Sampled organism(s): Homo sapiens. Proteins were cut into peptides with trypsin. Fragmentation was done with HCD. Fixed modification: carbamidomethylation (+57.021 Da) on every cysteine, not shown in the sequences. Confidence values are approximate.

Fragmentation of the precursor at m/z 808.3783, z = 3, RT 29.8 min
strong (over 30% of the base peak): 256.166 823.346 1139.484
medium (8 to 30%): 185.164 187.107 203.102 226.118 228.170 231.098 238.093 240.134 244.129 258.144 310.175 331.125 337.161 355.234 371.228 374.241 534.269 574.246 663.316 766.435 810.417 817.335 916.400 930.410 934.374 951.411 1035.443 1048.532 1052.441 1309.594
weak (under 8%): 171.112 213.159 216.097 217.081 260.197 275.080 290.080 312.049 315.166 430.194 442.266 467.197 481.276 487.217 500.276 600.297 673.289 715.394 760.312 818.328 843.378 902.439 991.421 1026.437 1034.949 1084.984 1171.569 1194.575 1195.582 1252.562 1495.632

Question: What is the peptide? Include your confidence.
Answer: [+43.0058]-LVVSGADKDGEGLSTQCECNIK, 99%

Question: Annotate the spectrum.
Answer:
  171.112 internal GL
  187.107 internal VS
  216.097 internal SGA
  228.170 a(2)
  240.134 internal GLS-18
  244.129 internal DK
  256.166 b(2)
  258.144 internal GLS
  260.197 y(2)
  275.080 internal CN
  290.080 internal CE
  315.166 internal ADK
  331.125 internal SGAD
  355.234 b(3)
  374.241 y(3)
  430.194 internal ADKD
  442.266 b(4)
  467.197 y(7)-18^2
  481.276 b(5)-18
  534.269 y(4)
  663.316 y(5)
  823.346 y(6)
  934.374 y(7)-17
  951.411 y(7)
  991.421 y(18)^2
  1026.437 y(19)-17^2
  1034.949 y(19)^2
  1035.443 y(19)^2+i
  1052.441 y(8)
  1139.484 y(9)
  1171.569 b(12)
  1252.562 y(10)
  1309.594 y(11)
  1495.632 y(13)

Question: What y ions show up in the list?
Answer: y2, y3, y4, y5, y6, y7, y8, y9, y10, y11, y13, y18 and y19.